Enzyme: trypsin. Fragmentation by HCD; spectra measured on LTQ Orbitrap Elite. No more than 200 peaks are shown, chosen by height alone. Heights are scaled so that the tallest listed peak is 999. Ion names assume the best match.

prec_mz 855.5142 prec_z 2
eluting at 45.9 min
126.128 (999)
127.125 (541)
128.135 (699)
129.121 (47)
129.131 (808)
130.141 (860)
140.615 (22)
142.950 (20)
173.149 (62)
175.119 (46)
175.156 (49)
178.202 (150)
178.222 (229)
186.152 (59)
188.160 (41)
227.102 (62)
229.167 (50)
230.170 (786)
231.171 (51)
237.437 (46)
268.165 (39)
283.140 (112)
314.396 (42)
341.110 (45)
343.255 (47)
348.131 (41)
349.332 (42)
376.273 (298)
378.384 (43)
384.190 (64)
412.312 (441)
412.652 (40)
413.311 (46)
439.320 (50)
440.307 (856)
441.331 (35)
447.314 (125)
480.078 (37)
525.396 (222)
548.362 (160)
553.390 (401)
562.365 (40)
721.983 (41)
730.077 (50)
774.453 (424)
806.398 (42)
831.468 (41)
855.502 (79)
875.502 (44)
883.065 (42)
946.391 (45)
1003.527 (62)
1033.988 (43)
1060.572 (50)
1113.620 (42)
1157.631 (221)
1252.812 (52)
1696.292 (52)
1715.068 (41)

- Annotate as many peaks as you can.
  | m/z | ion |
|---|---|
| 376.273 | y1 |
| 447.314 | y2 |
| 548.362 | y3 |
| 774.453 | y5 |
| 875.502 | y6 |
| 1060.572 | y8 |
| 1157.631 | y9 |
| 440.307 | b2 |
| 553.390 | b3 |
| 412.312 | a2 |
| 525.396 | a3 |
| 227.102 | PE internal |
| 268.165 | LPG internal |
| 283.140 | PGQ internal |
| 384.190 | PGQT internal |
| 230.170 | cleaved tag |
| 126.128 | tag reporter |
| 127.125 | tag reporter |
| 128.135 | tag reporter |
| 129.131 | tag reporter |
| 130.141 | tag reporter |
| 231.171 | cleaved tag isotope |

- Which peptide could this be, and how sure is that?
  [+229.1629]-PLLPGQTPETAK[+229.1629]
Conf.: firm, 99%

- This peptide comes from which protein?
  Protein NDRG2 (Ndrg2, Q9QYG0), residues 14 to 25; it is shared, with other genes numbering 1.

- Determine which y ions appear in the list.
  y1, y2, y3, y5, y6, y8 and y9.